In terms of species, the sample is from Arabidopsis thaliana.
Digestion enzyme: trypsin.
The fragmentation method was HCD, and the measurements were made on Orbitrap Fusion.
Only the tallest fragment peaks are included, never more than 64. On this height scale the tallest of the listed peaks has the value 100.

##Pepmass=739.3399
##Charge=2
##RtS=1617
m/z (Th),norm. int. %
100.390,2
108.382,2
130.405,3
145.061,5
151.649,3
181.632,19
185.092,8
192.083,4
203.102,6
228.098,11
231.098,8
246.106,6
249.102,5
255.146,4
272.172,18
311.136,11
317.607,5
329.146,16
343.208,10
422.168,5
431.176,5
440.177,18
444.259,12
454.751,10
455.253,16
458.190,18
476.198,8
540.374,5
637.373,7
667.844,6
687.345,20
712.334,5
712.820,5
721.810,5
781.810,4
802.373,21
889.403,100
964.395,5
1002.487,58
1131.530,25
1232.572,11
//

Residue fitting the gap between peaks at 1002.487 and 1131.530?
A residue mass of 129.043, that of glutamate (E), matches the observed gap of 129.043.

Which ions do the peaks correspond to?
272.172 = y2 +PR, 343.208 = y3 +A, 444.259 = y4 +T, 687.345 = y6 +NE, 802.373 = y7 +D, 889.403 = y8 +S, 1002.487 = y9 +I, 1131.530 = y10 +E, 1232.572 = y11 +T, 145.061 = b2 +SG, 246.106 = b3 +T, 476.198 = b5 +TE, 255.146 = y2-NH3, 228.098 = b3-H2O, 329.146 = b4-H2O, 458.190 = b5-H2O, 185.092 = internal-TT-H2O, 203.102 = internal-TT, 231.098 = internal-TE

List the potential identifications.
  SGTTEISDNETAPR - secure

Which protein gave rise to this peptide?
Alternative NAD(P)H-ubiquinone oxidoreductase C1, chloroplastic/mitochondrial (NDC1, Q8GXR9), residues 58 to 71 (shared; other genes: 1).

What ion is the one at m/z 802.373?
m/z 802.373 is labelled y7, which refers to the last 7 residues (DNETAPR), charge 1+.

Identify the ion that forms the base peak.
The identity of the m/z 889.403 peak is y8: the last 8 residues (SDNETAPR), charge 1+.

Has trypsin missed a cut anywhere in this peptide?
Missed cleavages: none.